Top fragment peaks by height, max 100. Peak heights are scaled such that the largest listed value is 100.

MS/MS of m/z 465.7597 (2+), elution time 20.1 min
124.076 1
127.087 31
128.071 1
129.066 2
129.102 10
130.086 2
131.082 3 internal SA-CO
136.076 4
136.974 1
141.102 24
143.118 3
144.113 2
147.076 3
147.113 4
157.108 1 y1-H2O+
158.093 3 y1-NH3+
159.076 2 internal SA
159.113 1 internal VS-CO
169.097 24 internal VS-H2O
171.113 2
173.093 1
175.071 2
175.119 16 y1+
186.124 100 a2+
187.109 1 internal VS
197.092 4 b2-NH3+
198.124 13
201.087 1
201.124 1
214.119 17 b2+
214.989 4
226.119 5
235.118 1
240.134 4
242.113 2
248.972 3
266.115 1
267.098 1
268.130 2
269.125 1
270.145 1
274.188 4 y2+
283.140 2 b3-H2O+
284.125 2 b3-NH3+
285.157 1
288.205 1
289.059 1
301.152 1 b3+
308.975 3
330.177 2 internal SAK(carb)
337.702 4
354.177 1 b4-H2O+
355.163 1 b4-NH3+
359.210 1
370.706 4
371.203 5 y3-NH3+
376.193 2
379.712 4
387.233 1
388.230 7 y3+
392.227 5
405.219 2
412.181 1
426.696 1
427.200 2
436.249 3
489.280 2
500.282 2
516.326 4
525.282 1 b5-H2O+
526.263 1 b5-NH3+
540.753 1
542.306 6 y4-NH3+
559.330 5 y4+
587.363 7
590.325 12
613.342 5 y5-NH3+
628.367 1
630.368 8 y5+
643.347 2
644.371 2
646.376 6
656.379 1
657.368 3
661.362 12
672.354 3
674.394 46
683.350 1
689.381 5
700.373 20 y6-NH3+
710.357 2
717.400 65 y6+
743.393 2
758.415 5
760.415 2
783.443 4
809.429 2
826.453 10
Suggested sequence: NVSAK(carb)NVR
ID confidence: probable, 90%
Modified residues: carbamylation on K5
Formula: C37H67N15O13
Calculated monoisotopic mass: 929.5043 Da
Mass error: +0.6 ppm
Explained intensity: 50%
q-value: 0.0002
Precursor neutral mass: 929.505 Da

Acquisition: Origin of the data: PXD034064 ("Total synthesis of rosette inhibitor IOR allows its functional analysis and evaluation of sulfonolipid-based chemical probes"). Enzyme used for proteolysis: trypsin.